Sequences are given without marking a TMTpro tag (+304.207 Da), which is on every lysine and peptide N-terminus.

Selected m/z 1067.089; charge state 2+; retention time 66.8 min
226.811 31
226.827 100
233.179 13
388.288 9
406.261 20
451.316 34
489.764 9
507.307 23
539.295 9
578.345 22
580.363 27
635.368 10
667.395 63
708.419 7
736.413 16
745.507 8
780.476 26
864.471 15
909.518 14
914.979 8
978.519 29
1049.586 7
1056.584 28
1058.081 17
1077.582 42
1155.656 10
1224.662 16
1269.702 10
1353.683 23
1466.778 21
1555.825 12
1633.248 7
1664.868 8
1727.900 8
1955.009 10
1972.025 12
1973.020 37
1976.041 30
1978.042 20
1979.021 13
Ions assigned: 451.316 y1, 580.363 y2, 667.395 y3, 780.476 y4, 909.518 y5, 1056.584 y6, 1155.656 y7, 1269.702 y8, 1555.825 y11, 1727.900 y13, 406.261 b1, 507.307 b2, 578.345 b3, 635.368 b4, 736.413 b5, 864.471 b6, 978.519 b7, 1077.582 b8, 1224.662 b9, 1353.683 b10, 1466.778 b11, 708.419 a5, 1049.586 a8, 1058.081 precursor-H2O++
Proposed peptide: TTAGTQNVFEISEK
Reliability: 0.99
Chemical formula: C81[13C]14H155N19[15N]4O31
Theoretical neutral mass: 2132.1610 Da
Explained intensity: 61%
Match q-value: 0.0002
Protein match: DUF4340 domain-containing protein (Bd1026, Q6MP40)
Residues: 124-137
Taxon: Bdellovibrio bacteriovorus
Neutral mass: 2132.163 Da
Order taken from the database: none

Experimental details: The analysed material came from Bdellovibrio bacteriovorus HD100. Experimental condition: strain: HD100 and K-12 MG1655; material: cell pellet; genotype: wild type; medium: Ca/HEPES buffer. The proteins underwent trypsin digestion. The data come from Orbitrap Fusion Lumos.